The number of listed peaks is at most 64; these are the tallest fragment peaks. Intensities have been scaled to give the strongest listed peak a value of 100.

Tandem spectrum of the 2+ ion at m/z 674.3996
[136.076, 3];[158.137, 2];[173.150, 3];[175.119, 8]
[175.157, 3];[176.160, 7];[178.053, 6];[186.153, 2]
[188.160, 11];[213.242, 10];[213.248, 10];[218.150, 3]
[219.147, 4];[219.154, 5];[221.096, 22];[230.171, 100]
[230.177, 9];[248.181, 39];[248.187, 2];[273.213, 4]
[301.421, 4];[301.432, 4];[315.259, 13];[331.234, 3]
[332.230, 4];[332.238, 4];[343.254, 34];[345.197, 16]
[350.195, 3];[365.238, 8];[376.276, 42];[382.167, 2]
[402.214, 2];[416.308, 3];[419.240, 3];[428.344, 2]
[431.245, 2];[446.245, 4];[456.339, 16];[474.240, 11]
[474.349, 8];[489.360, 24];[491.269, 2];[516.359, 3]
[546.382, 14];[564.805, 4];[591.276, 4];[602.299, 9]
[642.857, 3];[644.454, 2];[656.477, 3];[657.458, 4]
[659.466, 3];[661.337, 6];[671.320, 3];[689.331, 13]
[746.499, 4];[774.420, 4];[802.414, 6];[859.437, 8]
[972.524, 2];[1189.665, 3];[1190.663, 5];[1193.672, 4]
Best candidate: (tmt)-DEQSIGLK(tmt)
Reliability: confident, 99%
Alternative assignments: -
Mods: a TMT 6/10/11-plex tag on the N-terminus and a TMT 6/10/11-plex tag on K8; Elemental formula: C53[13C]8H104N12[15N]2O19; Theoretical neutral mass: 1346.7811 Da; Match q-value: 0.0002; From protein: Receptor-type tyrosine-protein phosphatase F (Ptprf, A2A8L5); Position in protein: 1287-1294; Protein's organism: Mus musculus; Order taken from the database: none
Assigned peaks: 376.276 -> y1 | 489.360 -> y2 | 546.382 -> y3 | 659.466 -> y4 | 746.499 -> y5 | 345.197 -> b1 | 474.240 -> b2 | 602.299 -> b3 | 689.331 -> b4 | 802.414 -> b5 | 859.437 -> b6 | 972.524 -> b7 | 365.238 -> y5-NH3 2+ | 671.320 -> b4-H2O | 446.245 -> a2 | 661.337 -> a4 | 774.420 -> a5 | 230.171 -> cleaved tag

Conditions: This sample is of Mus musculus origin. Recorded for this sample: run type: fraction series; material: hippocampus; time: 12 months of age; extract: RIPA-insoluble fraction (8 M urea, 2% SDS); tmt mix: wild type and N40K transgenic; fraction: 35. Proteins were proteolysed with trypsin. Acquisition details: instrument Q Exactive HF, fragmentation HCD.